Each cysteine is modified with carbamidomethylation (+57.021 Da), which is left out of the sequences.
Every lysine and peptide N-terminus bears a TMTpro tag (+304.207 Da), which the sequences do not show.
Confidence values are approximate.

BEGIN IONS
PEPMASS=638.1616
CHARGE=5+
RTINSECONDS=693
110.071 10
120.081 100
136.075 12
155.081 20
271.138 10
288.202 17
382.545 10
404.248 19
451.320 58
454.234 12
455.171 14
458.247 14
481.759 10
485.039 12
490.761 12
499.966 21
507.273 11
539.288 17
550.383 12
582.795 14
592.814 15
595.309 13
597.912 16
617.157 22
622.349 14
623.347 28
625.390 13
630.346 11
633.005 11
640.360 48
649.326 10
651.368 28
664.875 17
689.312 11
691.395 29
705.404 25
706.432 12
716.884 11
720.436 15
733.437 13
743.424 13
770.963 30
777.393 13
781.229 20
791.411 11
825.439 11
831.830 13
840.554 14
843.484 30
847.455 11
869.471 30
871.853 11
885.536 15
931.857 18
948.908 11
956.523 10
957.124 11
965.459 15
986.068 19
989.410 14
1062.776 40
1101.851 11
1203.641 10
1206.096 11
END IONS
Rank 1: FSTFAGSITGPLYTHRPPITISSK [good]
Theoretical neutral mass: 3185.7734 Da | Protein match: Neurofilament medium polypeptide (NEFM, P07197) | Location: 412-435 | Measured neutral mass: 3185.772 Da | Residues the ladder does not order: F1-T3, F4-I8, G10-Y13, H15-I21
Peak annotations: Imm-H = 110.071, Imm-F = 120.081, Imm-Y = 136.075, y(1) = 451.320, b(3)-H2O = 622.349, y(3) = 625.390, b(3) = 640.360, y(16)^3 = 691.395, y(10)^2 = 720.436, y(11)^2 = 770.963, y(12)-H2O^2 = 843.484, y(15)^2 = 986.068

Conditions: The biological source of the sample is Homo sapiens. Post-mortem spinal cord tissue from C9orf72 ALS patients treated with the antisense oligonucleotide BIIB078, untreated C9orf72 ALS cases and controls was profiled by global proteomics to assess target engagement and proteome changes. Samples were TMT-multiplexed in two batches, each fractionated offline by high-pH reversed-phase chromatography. Conditions of this sample: run type: fraction series; material: spinal cord tissue; extract: high-pH reversed-phase peptide fraction; fraction: 55. The peptides result from digestion with trypsin. Acquisition: HCD on Orbitrap Astral.